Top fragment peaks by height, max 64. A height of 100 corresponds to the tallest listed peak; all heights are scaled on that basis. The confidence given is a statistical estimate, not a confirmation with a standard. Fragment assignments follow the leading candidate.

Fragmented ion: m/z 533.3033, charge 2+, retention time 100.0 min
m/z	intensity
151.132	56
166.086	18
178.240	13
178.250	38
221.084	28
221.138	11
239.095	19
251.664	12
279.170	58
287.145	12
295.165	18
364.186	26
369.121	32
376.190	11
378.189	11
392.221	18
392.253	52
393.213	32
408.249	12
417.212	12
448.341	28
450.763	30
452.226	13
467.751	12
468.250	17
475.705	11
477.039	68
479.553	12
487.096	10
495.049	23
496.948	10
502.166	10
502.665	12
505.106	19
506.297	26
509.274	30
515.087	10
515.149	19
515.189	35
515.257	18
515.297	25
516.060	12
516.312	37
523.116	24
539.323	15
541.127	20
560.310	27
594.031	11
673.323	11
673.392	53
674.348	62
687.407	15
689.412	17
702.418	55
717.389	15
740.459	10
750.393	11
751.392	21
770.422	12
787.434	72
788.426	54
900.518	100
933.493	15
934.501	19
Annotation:
787.434 → b(7)
279.170 → y(2)
702.418 → y(6)
673.392 → b(6)
393.213 → y(3)
560.310 → b(5)
506.297 → y(4)
364.186 → b(3)
934.501 → b(8)
376.190 → y(3)-NH3
Top candidate: SLYPVLNFL
Confidence: 0.99
Molecular formula: C53H80N10O13
Monoisotopic mass: 1064.5906 Da
Error: +1.3 ppm
Protein's organism: Homo sapiens
Measured neutral mass: 1064.592 Da
Order not shown by the fragments: S1-Y3, P4-V5

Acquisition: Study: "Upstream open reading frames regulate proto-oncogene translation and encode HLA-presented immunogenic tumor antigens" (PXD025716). The sample analysed here came from Homo sapiens. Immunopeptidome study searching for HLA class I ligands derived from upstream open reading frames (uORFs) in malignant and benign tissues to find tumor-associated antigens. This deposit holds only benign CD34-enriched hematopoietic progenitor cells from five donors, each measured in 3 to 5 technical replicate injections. The sample: material: CD34-enriched hematopoietic progenitor cells from mobilized blood; clinical group: benign (no hematological malignancy); extract: HLA class I peptides (W6/32 immunoaffinity); method: nano-LC-MS/MS, Orbitrap Fusion Lumos, CID, positive. Protease digestion: not performed. Fragmentation was done with CID.